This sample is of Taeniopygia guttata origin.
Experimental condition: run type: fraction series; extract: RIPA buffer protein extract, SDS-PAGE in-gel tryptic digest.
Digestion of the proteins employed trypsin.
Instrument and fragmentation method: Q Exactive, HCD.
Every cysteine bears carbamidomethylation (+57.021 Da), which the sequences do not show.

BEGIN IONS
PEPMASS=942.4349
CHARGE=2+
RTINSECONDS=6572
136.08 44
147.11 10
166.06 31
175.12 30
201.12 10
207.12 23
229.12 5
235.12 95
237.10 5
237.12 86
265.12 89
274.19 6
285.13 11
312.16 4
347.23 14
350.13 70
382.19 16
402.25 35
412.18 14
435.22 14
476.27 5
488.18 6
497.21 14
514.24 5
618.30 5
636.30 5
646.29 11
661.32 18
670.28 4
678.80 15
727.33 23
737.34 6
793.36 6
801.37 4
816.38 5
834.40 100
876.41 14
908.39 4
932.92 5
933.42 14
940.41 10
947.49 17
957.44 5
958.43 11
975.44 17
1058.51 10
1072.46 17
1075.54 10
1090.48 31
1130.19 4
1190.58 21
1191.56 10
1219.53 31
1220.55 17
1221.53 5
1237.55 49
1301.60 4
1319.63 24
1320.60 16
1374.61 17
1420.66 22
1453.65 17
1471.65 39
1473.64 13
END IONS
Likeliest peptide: YADLTEDQLPTCESLK via the M+1 peak 90%
Modified residues: only the fixed ones; Molecular formula: C80H127N19O31S; Calculated monoisotopic mass: 1881.8666 Da; Matched intensity: 30%; Backbone bonds with an ion: 12 of 15; Species: Taeniopygia guttata; Order taken from the database: Y1-D3, S14-L15
Interpreted peaks:
- imm. Y, 136.08
- y1, 147.11
- y3, 347.23
- b3, 350.13
- y4, 476.27
- int PTCE, 488.18
- y5, 636.30
- y6, 737.34
- y7-H2O, 816.38
- y7, 834.40
- prec-H2O²⁺, 932.92
- prec-NH3²⁺, 933.42
- y8, 947.49
- y9-NH3, 1058.51
- y9, 1075.54
- y10, 1190.58
- y11-H2O, 1301.60
- y11, 1319.63
- y12, 1420.66